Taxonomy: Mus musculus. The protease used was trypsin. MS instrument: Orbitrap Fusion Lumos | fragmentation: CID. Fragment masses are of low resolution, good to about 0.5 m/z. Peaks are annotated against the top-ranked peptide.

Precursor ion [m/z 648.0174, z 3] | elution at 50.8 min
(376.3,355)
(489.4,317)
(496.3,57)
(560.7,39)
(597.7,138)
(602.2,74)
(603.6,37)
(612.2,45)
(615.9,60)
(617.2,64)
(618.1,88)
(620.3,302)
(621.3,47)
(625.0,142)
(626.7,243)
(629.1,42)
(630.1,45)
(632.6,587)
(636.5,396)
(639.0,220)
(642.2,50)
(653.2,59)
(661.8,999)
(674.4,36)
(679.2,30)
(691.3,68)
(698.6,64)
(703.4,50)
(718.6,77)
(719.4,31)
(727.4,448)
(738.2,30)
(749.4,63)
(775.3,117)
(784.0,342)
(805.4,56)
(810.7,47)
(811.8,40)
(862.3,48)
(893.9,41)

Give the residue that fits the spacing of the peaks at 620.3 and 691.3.
The gap is 71.0, which matches alanine (A), residue mass 71.0.

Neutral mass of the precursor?
Evaluating 3 × (m/z − 1.00728) gives 1941.030 Da.

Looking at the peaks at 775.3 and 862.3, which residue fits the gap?
Gap of 87.0 observed, consistent with residue mass 87.0 for serine (S).

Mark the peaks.
376.3 = y1, 489.4 = y2, 620.3 = y3, 691.3 = y4, 805.4 = y5, 775.3 = b5, 862.3 = b6, 626.7 = b9++, 661.8 = b10++, 727.4 = b11++, 784.0 = b12++, 621.3 = y3 isotope

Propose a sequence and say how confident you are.
(+229.16)-DLSETSFQNAMLK(+229.16)
Reliability: 0.99

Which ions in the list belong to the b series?
b5, b6, b9, b10, b11 and b12.

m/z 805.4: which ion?
The ion y5 gives the peak at m/z 805.4; it corresponds to the last 5 residues (NAMLK), charge 1+.

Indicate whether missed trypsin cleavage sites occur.
Count: 0.

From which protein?
E3 ubiquitin-protein ligase listerin (Ltn1, Q6A009), residues 1333 to 1345.